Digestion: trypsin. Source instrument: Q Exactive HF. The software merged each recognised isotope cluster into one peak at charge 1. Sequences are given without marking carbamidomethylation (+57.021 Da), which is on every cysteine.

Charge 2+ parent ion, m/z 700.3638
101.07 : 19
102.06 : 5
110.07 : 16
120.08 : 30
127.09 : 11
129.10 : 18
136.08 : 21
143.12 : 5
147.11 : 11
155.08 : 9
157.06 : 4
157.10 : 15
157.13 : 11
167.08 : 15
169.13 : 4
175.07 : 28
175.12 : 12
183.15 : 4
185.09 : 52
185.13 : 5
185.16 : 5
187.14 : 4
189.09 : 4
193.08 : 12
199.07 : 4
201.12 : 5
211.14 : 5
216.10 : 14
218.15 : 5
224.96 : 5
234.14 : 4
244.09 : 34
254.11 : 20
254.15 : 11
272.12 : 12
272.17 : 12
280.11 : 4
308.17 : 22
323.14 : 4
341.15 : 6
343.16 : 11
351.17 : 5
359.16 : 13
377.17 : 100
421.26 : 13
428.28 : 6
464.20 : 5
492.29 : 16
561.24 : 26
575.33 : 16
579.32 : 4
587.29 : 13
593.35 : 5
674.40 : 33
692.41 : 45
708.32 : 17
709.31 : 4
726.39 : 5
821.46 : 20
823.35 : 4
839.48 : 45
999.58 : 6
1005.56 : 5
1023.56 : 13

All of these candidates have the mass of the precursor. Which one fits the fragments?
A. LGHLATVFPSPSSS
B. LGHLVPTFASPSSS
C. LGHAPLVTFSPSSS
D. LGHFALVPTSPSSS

It's A: LGHLATVFPSPSSS. Count the b and y ions that match: 13 for A, 7 for B, 6 for C and 6 for D.

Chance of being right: 0.99
Assigned peaks: y(2) at 193.08; y(3) at 280.11; y(4) at 377.17; y(5) at 464.20; y(6) at 561.24; y(7) at 708.32; b(3) at 308.17; b(4) at 421.26; b(5) at 492.29; b(6) at 593.35; b(7) at 692.41; b(8) at 839.48; b(10) at 1023.56; y(2)-H2O at 175.07; y(4)-H2O at 359.16; b(6)-H2O at 575.33; b(7)-H2O at 674.40; b(8)-H2O at 821.46; b(10)-H2O at 1005.56; a(2) at 143.12; internal PS-CO at 157.10; internal LA-CO at 157.13; internal PS-H2O at 167.08; internal PS at 185.09; internal LA at 185.13; internal TV at 201.12; internal SPS-H2O at 254.11; internal SPS at 272.12; imm H at 110.07; imm F at 120.08